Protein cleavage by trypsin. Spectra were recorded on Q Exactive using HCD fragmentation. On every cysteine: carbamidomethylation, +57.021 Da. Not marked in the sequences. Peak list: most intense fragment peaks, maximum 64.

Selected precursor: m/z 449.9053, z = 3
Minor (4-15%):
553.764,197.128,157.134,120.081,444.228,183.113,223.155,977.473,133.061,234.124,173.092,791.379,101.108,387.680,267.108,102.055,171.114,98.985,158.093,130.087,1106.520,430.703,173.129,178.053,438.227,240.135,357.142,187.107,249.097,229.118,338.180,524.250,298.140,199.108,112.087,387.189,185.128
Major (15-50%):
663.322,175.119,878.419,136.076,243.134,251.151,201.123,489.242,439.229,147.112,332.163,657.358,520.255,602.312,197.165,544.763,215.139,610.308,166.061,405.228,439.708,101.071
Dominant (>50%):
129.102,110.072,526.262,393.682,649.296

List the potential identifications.
KIEVSQHSTYR
Conf.: very high

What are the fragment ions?
mz,ion
101.071,Imm-Q
101.108,a1
102.055,Imm-E
110.072,Imm-H
112.087,Imm-R-17
136.076,Imm-Y
158.093,y1-17
175.119,y1
187.107,int. VS
201.123,int. EV-28
215.139,int. IE-28
229.118,int. EV
243.134,int. IE
332.163,y5^2
338.180,y2
387.189,y6-18^2
387.680,y6-17^2
430.703,y7-18^2
439.229,y3
439.708,y7^2
444.228,precursor-17^3
489.242,y8^2
526.262,y4
544.763,y9-18^2
553.764,y9^2
610.308,y10^2
663.322,y5
791.379,y6
878.419,y7
977.473,y8
1106.520,y9